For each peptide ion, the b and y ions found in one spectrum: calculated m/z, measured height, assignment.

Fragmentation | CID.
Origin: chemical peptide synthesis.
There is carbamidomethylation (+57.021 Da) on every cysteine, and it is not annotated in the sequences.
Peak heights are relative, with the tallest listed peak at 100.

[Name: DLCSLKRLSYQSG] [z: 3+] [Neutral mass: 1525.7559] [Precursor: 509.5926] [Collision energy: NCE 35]
'163.0713': 6 "y2"
'229.1183': 7 "b2"
'291.1299': 1 "y3"
'359.1836': 1 "b6++"
'389.1489': 3 "b3"
'437.2342': 2 "b7++"
'454.1932': 4 "y4"
'469.7563': 5 "y8++"
'476.1810': 2 "b4"
'493.7762': 5 "b8++"
'526.2984': 1 "y9++"
'537.2922': 4 "b9++"
'541.2253': 1 "y5"
'569.8144': 4 "y10++"
'589.2650': 1 "b5"
'618.8239': 11 "b10++"
'649.8297': 14 "y11++"
'682.8532': 100 "b11++"
'706.3718': 1 "y12++"
'717.3600': 6 "b6"
'726.3692': 34 "b12++"
'810.4105': 1 "y7"
'873.4611': 1 "b7"
'938.5054': 1 "y8"
'986.5452': 1 "b8"
'1138.6215': 1 "y10"

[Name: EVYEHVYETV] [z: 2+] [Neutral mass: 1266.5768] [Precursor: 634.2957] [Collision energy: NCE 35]
'219.1339': 29 "y2"
'229.1183': 4 "b2"
'348.1765': 10 "y3"
'374.1872': 3 "y6++"
'379.1794': 1 "b6++"
'392.1816': 1 "b3"
'438.7085': 1 "y7++"
'460.7111': 2 "b7++"
'511.2399': 13 "y4"
'520.2402': 5 "y8++"
'521.2242': 3 "b4"
'525.2324': 7 "b8++"
'569.7744': 1 "y9++"
'575.7562': 100 "b9++"
'610.3083': 3 "y5"
'658.2831': 3 "b5"
'747.3672': 3 "y6"
'757.3515': 15 "b6"
'876.4098': 3 "y7"
'920.4149': 33 "b7"
'1039.4731': 16 "y8"
'1049.4574': 53 "b8"
'1138.5415': 1 "y9"
'1150.5051': 14 "b9"

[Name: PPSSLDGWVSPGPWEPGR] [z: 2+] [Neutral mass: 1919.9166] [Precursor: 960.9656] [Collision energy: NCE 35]
'282.1448': 3 "b3"
'329.1932': 36 "y3"
'369.1768': 3 "b4"
'458.2358': 8 "y4"
'482.2609': 9 "b5"
'491.7407': 1 "y9++"
'541.2749': 2 "y10++"
'597.2878': 87 "b6"
'634.3146': 1 "y11++"
'644.3151': 3 "y5"
'654.3093': 4 "b7"
'720.3387': 1 "y13++"
'741.3679': 14 "y6"
'776.8808': 1 "y14++"
'798.3893': 15 "y7"
'820.3968': 2 "y15++"
'840.3887': 18 "b8"
'863.9128': 1 "y16++"
'895.4421': 100 "y8"
'912.4392': 18 "y17++"
'939.4570': 37 "b9"
'982.4741': 100 "y9"
'1026.4891': 22 "b10"
'1081.5425': 57 "y10"
'1123.5419': 3 "b11"
'1180.5634': 4 "b12"
'1267.6218': 12 "y11"
'1277.6161': 1 "b13"
'1324.6433': 84 "y12"
'1439.6703': 19 "y13"
'1463.6954': 3 "b14"
'1552.7543': 2 "y14"
'1592.7380': 19 "b15"
'1639.7864': 4 "y15"
'1726.8184': 3 "y16"
'1746.8123': 1 "b17"
'1823.8711': 2 "y17"

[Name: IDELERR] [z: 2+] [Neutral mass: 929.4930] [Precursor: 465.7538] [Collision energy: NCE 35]
'175.1190': 10 "y1"
'229.1183': 4 "b2"
'287.1770': 10 "y4++"
'331.2201': 23 "y2"
'351.6983': 100 "y5++"
'358.1609': 7 "b3"
'378.6980': 1 "b6++"
'409.2118': 7 "y6++"
'460.2627': 2 "y3"
'471.2449': 2 "b4"
'573.3467': 1 "y4"
'600.2875': 5 "b5"
'702.3893': 1 "y5"
'756.3887': 6 "b6"
'817.4163': 1 "y6"

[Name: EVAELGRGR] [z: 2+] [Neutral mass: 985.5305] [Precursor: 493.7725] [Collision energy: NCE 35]
'175.1190': 5 "y1"
'223.1351': 1 "y4++"
'229.1183': 7 "b2"
'232.1404': 8 "y2"
'279.6772': 47 "y5++"
'300.1554': 4 "b3"
'344.1985': 5 "y6++"
'378.2060': 2 "b7++"
'379.7170': 21 "y7++"
'388.2415': 1 "y3"
'406.7167': 2 "b8++"
'429.1980': 100 "b4"
'429.2512': 100 "y8++"
'445.2630': 10 "y4"
'542.2820': 8 "b5"
'558.3470': 13 "y5"
'599.3035': 1 "b6"
'687.3896': 4 "y6"
'755.4046': 4 "b7"
'758.4268': 7 "y7"
'812.4261': 9 "b8"
'857.4952': 1 "y8"

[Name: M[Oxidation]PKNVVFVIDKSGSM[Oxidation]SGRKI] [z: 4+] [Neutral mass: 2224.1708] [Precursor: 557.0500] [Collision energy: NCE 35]
'187.0988': 1 "b3++"
'187.4553': 1 "y5+++"
'236.4671': 1 "y6+++"
'237.1634': 1 "y4++"
'244.1203': 1 "b4++"
'245.0954': 2 "b2"
'260.1969': 1 "y2"
'265.4778': 1 "y7+++"
'280.6794': 1 "y5++"
'284.4850': 1 "y8+++"
'293.6545': 2 "b5++"
'313.4956': 4 "y9+++"
'343.1887': 5 "b6++"
'354.1971': 1 "y6++"
'356.1940': 4 "y10+++"
'373.1904': 10 "b3"
'394.5363': 3 "y11+++"
'416.7229': 9 "b7++"
'426.2238': 21 "y8++"
'429.9092': 1 "b11+++"
'432.2310': 12 "y12+++"
'465.2538': 15 "y13+++"
'466.2571': 16 "b8++"
'469.7398': 10 "y9++"
'473.3195': 3 "y4"
'487.2333': 3 "b4"
'506.9377': 7 "b14+++"
'514.2766': 38 "y14+++"
'533.7873': 14 "y10++"
'547.2994': 3 "y15+++"
'560.3515': 1 "y5"
'580.3126': 2 "b10++"
'580.3222': 2 "y16+++"
'584.9601': 1 "b16+++"
'586.3018': 18 "b5"
'591.3008': 30 "y11++"
'618.3365': 4 "y17+++"
'644.3601': 2 "b11++"
'647.8428': 77 "y12++"
'656.0010': 2 "b18+++"
'661.0348': 5 "y18+++"
'685.3702': 20 "b6"
'693.3857': 4 "y19+++"
'697.3770': 41 "y13++"
'698.6993': 15 "b19+++"
'707.3868': 3 "y6"
'716.3868': 2 "b13++"
'770.9113': 100 "y14++"
'794.4189': 1 "y7"
'820.4454': 3 "y15++"
'832.4386': 9 "b7"
'833.4206': 6 "b15++"
'851.4404': 1 "y8"
'905.4473': 1 "b17++"
'931.5070': 4 "b8"
'938.4724': 1 "y9"
'983.4979': 1 "b18++"
'1044.5911': 1 "b9"
'1066.5674': 1 "y10"
'1159.6180': 1 "b10"
'1294.6783': 1 "y12"

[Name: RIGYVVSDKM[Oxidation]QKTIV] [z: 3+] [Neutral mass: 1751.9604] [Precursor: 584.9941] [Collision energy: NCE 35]
'231.1703': 9 "y2"
'270.1924': 1 "b2"
'295.1765': 4 "b5++"
'327.2139': 2 "b3"
'332.2180': 1 "y3"
'344.7107': 8 "b6++"
'368.2071': 5 "y6++"
'388.2267': 4 "b7++"
'432.2546': 22 "y7++"
'445.7402': 1 "b8++"
'460.3130': 7 "y4"
'489.7681': 1 "y8++"
'490.2773': 26 "b4"
'509.7876': 3 "b9++"
'533.2841': 6 "y9++"
'588.3715': 1 "y5"
'589.3456': 47 "b5"
'647.3347': 17 "b11++"
'688.4141': 40 "b6"
'711.3821': 100 "b12++"
'735.4069': 10 "y6"
'742.3949': 1 "y13++"
'761.9059': 27 "b13++"
'775.4461': 9 "b7"
'798.9369': 3 "y14++"
'818.4480': 21 "b14++"
'863.5019': 2 "y7"
'890.4730': 29 "b8"
'978.5289': 1 "y8"
'1018.5680': 9 "b9"
'1065.5609': 5 "y9"
'1164.6293': 1 "y10"
'1165.6034': 1 "b10"
'1293.6620': 1 "b11"
'1421.7570': 1 "b12"

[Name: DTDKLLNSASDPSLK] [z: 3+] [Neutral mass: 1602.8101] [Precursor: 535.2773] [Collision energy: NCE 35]
'147.1128': 1 "y1"
'174.1181': 1 "y3++"
'217.0819': 8 "b2"
'222.6445': 1 "y4++"
'260.1969': 2 "y2"
'280.1579': 1 "y5++"
'287.1476': 1 "b5++"
'323.6740': 3 "y6++"
'332.1089': 2 "b3"
'343.6896': 3 "b6++"
'347.2289': 1 "y3"
'359.1925': 4 "y7++"
'400.7111': 6 "b7++"
'402.7085': 8 "y8++"
'444.2271': 61 "b8++"
'444.2816': 61 "y4"
'459.7300': 12 "y9++"
'460.2038': 10 "b4"
'479.7456': 22 "b9++"
'516.2720': 13 "y10++"
'523.2617': 100 "b10++"
'559.3086': 12 "y5"
'572.8140': 14 "y11++"
'573.2878': 1 "b5"
'580.7751': 6 "b11++"
'629.3015': 3 "b12++"
'636.8615': 5 "y12++"
'646.3406': 94 "y6"
'686.3719': 30 "b6"
'694.3750': 38 "y13++"
'717.3777': 15 "y7"
'729.3596': 7 "b14++"
'744.8989': 1 "y14++"
'800.4149': 8 "b7"
'804.4098': 9 "y8"
'887.4469': 5 "b8"
'918.4527': 1 "y9"
'958.4840': 1 "b9"
'1045.5160': 1 "b10"
'1160.5430': 1 "b11"
'1344.6278': 1 "b13"

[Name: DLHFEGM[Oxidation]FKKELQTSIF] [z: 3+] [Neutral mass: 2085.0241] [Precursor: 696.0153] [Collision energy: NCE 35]
'229.1183': 4 "b2"
'257.1264': 1 "b4++"
'279.1703': 8 "y2"
'350.1585': 1 "b6++"
'366.1772': 15 "b3"
'366.2024': 15 "y3"
'423.6762': 7 "b7++"
'467.2500': 5 "y4"
'483.2687': 4 "y8++"
'497.2104': 3 "b8++"
'513.2456': 10 "b4"
'547.3162': 16 "y9++"
'561.2579': 6 "b9++"
'595.3086': 13 "y5"
'625.3054': 7 "b10++"
'642.2882': 23 "b5"
'689.8267': 1 "b11++"
'699.3097': 2 "b6"
'708.3926': 6 "y6"
'722.8788': 6 "y12++"
'746.3687': 19 "b12++"
'787.4001': 13 "y13++"
'810.3979': 35 "b13++"
'837.4352': 20 "y7"
'846.3451': 18 "b7"
'860.9218': 77 "b14++"
'860.9344': 77 "y14++"
'904.4378': 49 "b15++"
'929.4638': 33 "y15++"
'960.9799': 100 "b16++"
'965.5302': 6 "y8"
'993.4135': 7 "b8"
'1093.6252': 3 "y9"
'1121.5084': 2 "b9"
'1240.6936': 1 "y10"
'1249.6034': 1 "b10"
'1378.6460': 1 "b11"
'1491.7301': 1 "b12"

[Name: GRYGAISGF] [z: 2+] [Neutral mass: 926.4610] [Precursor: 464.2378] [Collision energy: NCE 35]
'166.0863': 49 "y1"
'214.1299': 2 "b2"
'223.1077': 35 "y2"
'253.1295': 1 "b5++"
'309.6715': 1 "b6++"
'310.1397': 58 "y3"
'353.1876': 2 "b7++"
'377.1932': 2 "b3"
'381.6983': 17 "b8++"
'423.2238': 12 "y4"
'434.2146': 3 "b4"
'494.2609': 2 "y5"
'505.2518': 15 "b5"
'551.2824': 1 "y6"
'618.3358': 100 "b6"
'705.3679': 55 "b7"
'714.3457': 6 "y7"
'762.3893': 51 "b8"

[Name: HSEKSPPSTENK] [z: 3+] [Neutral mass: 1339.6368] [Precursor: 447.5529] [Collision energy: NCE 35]
'225.0982': 10 "b2"
'246.1266': 1 "y4++"
'261.1557': 13 "y2"
'285.1375': 2 "b5++"
'289.6426': 1 "y5++"
'333.6639': 8 "b6++"
'338.1690': 7 "y6++"
'354.1408': 1 "b3"
'386.6954': 35 "y7++"
'390.1983': 2 "y3"
'430.2114': 100 "y8++"
'476.2302': 5 "b9++"
'482.2358': 21 "b4"
'491.2460': 4 "y4"
'494.2589': 3 "y9++"
'540.7515': 20 "b10++"
'558.7802': 5 "y10++"
'569.2678': 2 "b5"
'578.2780': 6 "y5"
'597.7729': 14 "b11++"
'602.2962': 11 "y11++"
'675.3308': 14 "y6"
'772.3835': 5 "y7"
'859.4156': 2 "y8"

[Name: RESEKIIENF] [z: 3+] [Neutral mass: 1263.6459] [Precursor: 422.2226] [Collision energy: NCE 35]
'166.0863': 23 "y1"
'187.0951': 1 "b3++"
'251.6164': 3 "b4++"
'280.1292': 8 "y2"
'286.1510': 3 "b2"
'315.6639': 10 "b5++"
'372.2060': 17 "b6++"
'373.1830': 5 "b3"
'382.2211': 2 "y6++"
'409.1718': 7 "y3"
'428.7480': 61 "b7++"
'446.7424': 1 "y7++"
'490.2584': 1 "y8++"
'493.2693': 59 "b8++"
'502.2256': 9 "b4"
'522.2559': 6 "y4"
'550.2908': 100 "b9++"
'630.3206': 4 "b5"
'635.3399': 1 "y5"
'743.4046': 6 "b6"
'763.4349': 1 "y6"
'856.4887': 1 "b7"
'985.5313': 1 "b8"

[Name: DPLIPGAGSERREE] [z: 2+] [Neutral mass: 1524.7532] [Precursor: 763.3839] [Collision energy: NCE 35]
'277.1030': 1 "y2"
'326.1711': 1 "b3"
'433.2041': 1 "y3"
'439.2551': 1 "b4"
'467.2229': 1 "y8++"
'536.3079': 1 "b5"
'544.2599': 3 "y10++"
'547.2855': 1 "b11++"
'589.3052': 2 "y4"
'593.3293': 1 "b6"
'600.8020': 1 "y11++"
'625.3360': 1 "b12++"
'657.3441': 3 "y12++"
'664.3665': 1 "b7"
'705.8704': 100 "y13++"
'718.3478': 1 "y5"
'721.3879': 1 "b8"
'805.3799': 1 "y6"
'808.4199': 1 "b9"
'862.4013': 1 "y7"
'933.4385': 1 "y8"
'937.4625': 1 "b10"
'990.4599': 1 "y9"
'1087.5127': 2 "y10"
'1093.5636': 1 "b11"
'1200.5967': 1 "y11"
'1249.6648': 1 "b12"
'1313.6808': 1 "y12"
'1378.7074': 1 "b13"

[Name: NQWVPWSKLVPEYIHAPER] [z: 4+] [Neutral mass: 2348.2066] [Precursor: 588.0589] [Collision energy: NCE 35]
'175.1190': 1 "y1"
'201.1108': 1 "y3++"
'243.1088': 40 "b2"
'304.1616': 1 "y2"
'305.1588': 10 "y5++"
'338.8383': 1 "y8+++"
'361.7008': 1 "y6++"
'371.1892': 15 "y9+++"
'401.2143': 10 "y3"
'404.2120': 1 "y10+++"
'429.1881': 24 "b3"
'441.9067': 1 "y11+++"
'443.2325': 10 "y7++"
'472.2514': 10 "y4"
'484.6050': 2 "y12+++"
'507.7538': 1 "y8++"
'513.6157': 4 "y13+++"
'513.7614': 4 "b8++"
'528.2565': 14 "b4"
'556.2802': 100 "y9++"
'570.3035': 18 "b9++"
'575.6422': 13 "y14+++"
'605.8144': 12 "y10++"
'619.8376': 14 "b10++"
'625.3093': 1 "b5"
'626.6614': 1 "b15+++"
'650.3405': 2 "b16+++"
'662.3564': 8 "y11++"
'668.3641': 1 "b11++"
'682.6914': 1 "b17+++"
'722.3944': 2 "y6"
'725.7056': 2 "b18+++"
'726.4039': 3 "y12++"
'769.9199': 6 "y13++"
'811.3886': 1 "b6"
'814.4170': 2 "b13++"
'862.9596': 2 "y14++"
'885.4577': 1 "y7"
'898.4206': 1 "b7"
'911.4860': 47 "y15++"
'939.4885': 1 "b15++"
'961.0201': 1 "y16++"
'1014.5003': 1 "y8"
'1023.5334': 1 "b17++"
'1026.5156': 1 "b8"
'1111.5531': 1 "y9"
'1139.5996': 2 "b9"
'1210.6215': 1 "y10"
'1238.6681': 3 "b10"
'1323.7056': 1 "y11"
'1335.7208': 1 "b11"